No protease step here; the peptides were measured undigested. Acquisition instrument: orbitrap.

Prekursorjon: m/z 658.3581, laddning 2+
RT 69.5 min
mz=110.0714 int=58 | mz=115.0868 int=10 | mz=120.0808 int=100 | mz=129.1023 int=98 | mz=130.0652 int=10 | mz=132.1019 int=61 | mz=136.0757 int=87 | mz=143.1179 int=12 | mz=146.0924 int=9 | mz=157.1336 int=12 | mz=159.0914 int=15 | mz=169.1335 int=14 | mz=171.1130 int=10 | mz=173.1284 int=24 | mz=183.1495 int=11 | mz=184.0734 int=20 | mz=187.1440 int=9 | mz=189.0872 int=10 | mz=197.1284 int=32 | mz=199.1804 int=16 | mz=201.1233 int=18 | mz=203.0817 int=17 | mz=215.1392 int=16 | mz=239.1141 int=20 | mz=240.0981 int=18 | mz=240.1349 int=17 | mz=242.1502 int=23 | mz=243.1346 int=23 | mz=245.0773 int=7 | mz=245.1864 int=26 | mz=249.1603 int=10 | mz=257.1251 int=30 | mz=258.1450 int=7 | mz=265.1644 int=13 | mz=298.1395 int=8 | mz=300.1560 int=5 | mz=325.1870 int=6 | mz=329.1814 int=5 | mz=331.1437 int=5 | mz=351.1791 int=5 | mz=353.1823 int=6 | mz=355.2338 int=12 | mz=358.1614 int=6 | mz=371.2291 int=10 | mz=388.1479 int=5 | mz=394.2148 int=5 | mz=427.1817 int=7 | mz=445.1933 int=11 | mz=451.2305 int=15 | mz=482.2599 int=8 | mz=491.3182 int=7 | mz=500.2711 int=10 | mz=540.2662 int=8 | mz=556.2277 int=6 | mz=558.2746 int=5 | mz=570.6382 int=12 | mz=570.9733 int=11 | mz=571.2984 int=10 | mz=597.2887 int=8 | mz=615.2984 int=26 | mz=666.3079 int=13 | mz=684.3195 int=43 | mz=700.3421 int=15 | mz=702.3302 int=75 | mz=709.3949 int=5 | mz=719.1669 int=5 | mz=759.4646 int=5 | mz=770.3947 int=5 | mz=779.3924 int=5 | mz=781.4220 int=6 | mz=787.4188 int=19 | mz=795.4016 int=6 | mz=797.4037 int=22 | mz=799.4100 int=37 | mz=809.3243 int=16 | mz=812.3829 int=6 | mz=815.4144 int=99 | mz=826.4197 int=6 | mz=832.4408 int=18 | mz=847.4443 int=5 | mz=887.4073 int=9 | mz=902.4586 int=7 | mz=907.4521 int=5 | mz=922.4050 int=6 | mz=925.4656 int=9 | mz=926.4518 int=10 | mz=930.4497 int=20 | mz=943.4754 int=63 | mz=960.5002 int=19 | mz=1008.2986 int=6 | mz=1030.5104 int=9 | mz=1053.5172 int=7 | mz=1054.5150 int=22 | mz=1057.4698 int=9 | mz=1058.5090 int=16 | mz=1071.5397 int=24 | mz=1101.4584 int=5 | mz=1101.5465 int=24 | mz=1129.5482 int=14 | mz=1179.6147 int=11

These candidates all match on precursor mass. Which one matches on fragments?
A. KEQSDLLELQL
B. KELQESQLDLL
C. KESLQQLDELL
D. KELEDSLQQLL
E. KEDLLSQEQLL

D, i.e. KELEDSLQQLL. Matched b and y ion counts: 4 for A, 5 for B, 4 for C, 10 for D and 5 for E.

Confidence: high
Fragment matches: 132.1019 (y(1)), 245.1864 (y(2)), 258.1450 (b(2)), 371.2291 (b(3)), 500.2711 (b(4)), 615.2984 (b(5)), 702.3302 (b(6)), 815.4144 (b(7)), 943.4754 (b(8)), 1071.5397 (b(9)), 355.2338 (y(3)-H2O), 240.1349 (b(2)-H2O), 482.2599 (b(4)-H2O), 597.2887 (b(5)-H2O), 684.3195 (b(6)-H2O), 797.4037 (b(7)-H2O), 925.4656 (b(8)-H2O), 926.4518 (b(8)-NH3), 1053.5172 (b(9)-H2O), 1054.5150 (b(9)-NH3), 787.4188 (a(7)), 329.1814 (int. SLQ), 358.1614 (int. LED), 445.1933 (int. LEDS)